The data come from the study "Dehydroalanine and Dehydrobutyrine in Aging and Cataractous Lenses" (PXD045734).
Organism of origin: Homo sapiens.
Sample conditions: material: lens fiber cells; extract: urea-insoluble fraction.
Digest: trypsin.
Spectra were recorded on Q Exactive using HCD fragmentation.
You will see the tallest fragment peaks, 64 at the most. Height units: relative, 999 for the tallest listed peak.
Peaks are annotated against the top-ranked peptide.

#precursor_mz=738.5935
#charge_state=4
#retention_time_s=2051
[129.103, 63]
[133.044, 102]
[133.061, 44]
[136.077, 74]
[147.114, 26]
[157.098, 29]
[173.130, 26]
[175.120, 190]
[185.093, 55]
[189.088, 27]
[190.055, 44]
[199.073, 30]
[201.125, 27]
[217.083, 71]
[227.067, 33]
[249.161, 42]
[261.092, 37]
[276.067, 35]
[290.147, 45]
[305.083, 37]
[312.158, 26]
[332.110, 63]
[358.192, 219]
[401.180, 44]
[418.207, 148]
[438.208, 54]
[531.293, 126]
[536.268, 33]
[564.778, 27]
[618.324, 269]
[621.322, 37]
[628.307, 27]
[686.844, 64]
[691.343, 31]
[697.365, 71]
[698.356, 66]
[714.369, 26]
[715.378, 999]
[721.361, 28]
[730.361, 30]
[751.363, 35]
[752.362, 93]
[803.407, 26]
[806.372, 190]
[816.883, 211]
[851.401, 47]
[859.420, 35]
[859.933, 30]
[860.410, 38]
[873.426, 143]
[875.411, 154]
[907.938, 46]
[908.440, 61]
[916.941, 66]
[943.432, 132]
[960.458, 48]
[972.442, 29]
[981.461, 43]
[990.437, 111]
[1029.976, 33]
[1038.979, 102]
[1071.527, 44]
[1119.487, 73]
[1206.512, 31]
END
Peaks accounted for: 175.120 (y1 +R), 290.147 (y2 +D), 418.207 (y3 +Q), 531.293 (y4 +I), 618.324 (y5 +S), 715.378 (y6 +P), 358.192 (y6 2+), 875.411 (y7 +C[+57.0215]), 438.208 (y7 2+), 990.437 (y8 +D), 1119.487 (y9 +E), 1206.512 (y10 +S), 691.343 (b5), 806.372 (b6 +D), 943.432 (b7 +H), 1071.527 (b8 +K), 536.268 (b8 2+), 564.778 (b9 2+ +G), 621.322 (b10 2+ +L), 686.844 (b11 2+ +M), 752.362 (b12 2+ +M), 816.883 (b13 2+ +E), 873.426 (b14 2+ +L), 916.941 (b15 2+ +S), 981.461 (b16 2+ +E), 1038.979 (b17 2+ +D), 401.180 (y3-NH3), 697.365 (y6-H2O), 698.356 (y6-NH3), 907.938 (b15-H2O 2+), 1029.976 (b17-H2O 2+), 249.161 (a2), 157.098 (internal-PS-CO), 173.130 (internal-LS-CO), 185.093 (internal-PS), 189.088 (internal-SE-CO), 199.073 (internal-SE-H2O), 201.125 (internal-LS), 217.083 (internal-SE), 261.092 (internal-ME), 276.067 (internal-DC[+57.0215]), 332.110 (internal-SED), 133.044 (imm(C(cam))), 136.077 (imm(Y)), 908.440 (b15-H2O 2+ isotope)
Leading candidate: LYEREDHKGLMMELSEDC[+57.0215]PSIQDR
Match confidence: 0.99
Molecular formula: C122H195N35O44S3; Monoisotopic mass: 2950.3259 Da; Precursor mass error: +6.4 ppm; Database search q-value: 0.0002; Measured neutral mass: 2950.345 Da